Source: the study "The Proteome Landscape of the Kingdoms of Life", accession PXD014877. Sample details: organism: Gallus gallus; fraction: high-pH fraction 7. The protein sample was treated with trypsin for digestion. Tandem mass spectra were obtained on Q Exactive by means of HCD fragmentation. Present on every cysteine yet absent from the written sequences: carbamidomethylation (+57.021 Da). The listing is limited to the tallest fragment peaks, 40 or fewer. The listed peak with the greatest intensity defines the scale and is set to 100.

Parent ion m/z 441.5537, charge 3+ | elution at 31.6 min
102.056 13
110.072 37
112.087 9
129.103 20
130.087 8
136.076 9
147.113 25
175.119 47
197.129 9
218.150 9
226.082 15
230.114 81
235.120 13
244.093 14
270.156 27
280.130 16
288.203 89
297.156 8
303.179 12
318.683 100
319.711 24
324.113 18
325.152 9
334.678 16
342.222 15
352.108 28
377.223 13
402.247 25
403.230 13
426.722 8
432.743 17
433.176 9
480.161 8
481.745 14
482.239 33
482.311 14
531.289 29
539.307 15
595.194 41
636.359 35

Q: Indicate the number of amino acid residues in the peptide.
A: Residue count: 11.

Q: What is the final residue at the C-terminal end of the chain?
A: The residue is arginine (R).

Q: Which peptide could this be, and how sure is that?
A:
1. ENVQTDPHVQR (prob. 0.99)

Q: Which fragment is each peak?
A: 175.119 -> y1 +R, 303.179 -> y2 +Q, 402.247 -> y3 +V, 539.307 -> y4 +H, 270.156 -> y4++, 636.359 -> y5 +P, 318.683 -> y5++, 426.722 -> y7++ +TD, 244.093 -> b2 +EN, 481.745 -> y8-H2O++, 482.239 -> y8-NH3++, 226.082 -> b2-H2O, 325.152 -> b3-H2O, 102.056 -> a1, 230.114 -> QT internal, 235.120 -> PH internal, 110.072 -> immonium H, 112.087 -> immonium R-NH3

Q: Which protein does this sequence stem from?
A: Zyg-11 family member A, cell cycle regulator (ZYG11A, A0A8V1A8S4, Gallus gallus), residues 713 to 723.

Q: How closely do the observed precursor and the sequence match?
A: Error +1.4 ppm vs. calculated m/z 441.5531.